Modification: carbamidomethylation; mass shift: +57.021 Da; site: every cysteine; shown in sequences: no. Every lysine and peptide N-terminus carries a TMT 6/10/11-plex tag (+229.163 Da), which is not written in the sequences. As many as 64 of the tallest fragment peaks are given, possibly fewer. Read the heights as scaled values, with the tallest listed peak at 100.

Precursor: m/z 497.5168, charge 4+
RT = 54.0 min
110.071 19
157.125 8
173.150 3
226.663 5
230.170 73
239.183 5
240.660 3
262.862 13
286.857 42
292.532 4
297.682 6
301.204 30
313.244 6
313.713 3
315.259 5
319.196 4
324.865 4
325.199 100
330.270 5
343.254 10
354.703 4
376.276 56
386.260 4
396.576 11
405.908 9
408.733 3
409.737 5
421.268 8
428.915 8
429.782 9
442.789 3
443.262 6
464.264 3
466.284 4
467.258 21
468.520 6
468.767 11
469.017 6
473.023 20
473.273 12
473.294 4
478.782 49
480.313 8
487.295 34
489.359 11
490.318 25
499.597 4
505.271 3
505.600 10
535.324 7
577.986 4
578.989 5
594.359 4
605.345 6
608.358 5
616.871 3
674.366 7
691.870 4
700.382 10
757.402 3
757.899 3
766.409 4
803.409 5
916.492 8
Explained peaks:
ion	m/z
y1	376.276
y2	490.318
y3	605.345
b3²⁺	429.782
b3³⁺	286.857
b4²⁺	487.295
b4³⁺	325.199
b6²⁺	608.358
b6³⁺	405.908
y2-NH3	473.294
y4-H3PO4	674.366
y5-H3PO4	803.409
y6-H3PO4	916.492
b3-NH3²⁺	421.268
b4-NH3²⁺	478.782
b5-NH3²⁺	535.324
b8-H3PO4²⁺	700.382
b9-H3PO4²⁺	757.402
precursor-H3PO4⁴⁺	473.023
intact tag	230.170
precursor-H3PO4⁴⁺+i	473.273
b9-H3PO4²⁺+i	757.899
Best match: RKDDIES(+79.97)DNK
Probability correct: 99%
Competing matches: none
Mods: phosphorylation on S7 | Elemental formula: C72[13C]12H143N19[15N]3O30P | Calculated monoisotopic mass: 1986.0392 Da | Error: -0.5 ppm | Share of listed intensity explained: 63% | Bonds covered: 6 of 9 | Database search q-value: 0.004 | Protein match: RNA helicase (PF3D7_1231600, Q8I5A4) | Residues: 225-234 | Order taken from the database: R1-D3, I5-E6

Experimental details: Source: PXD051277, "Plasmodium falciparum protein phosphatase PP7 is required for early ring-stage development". Sampled organism(s): Plasmodium falciparum 3D7. Peptides were produced with trypsin as the protease. Fragment spectra were generated by HCD and measured on Orbitrap Eclipse.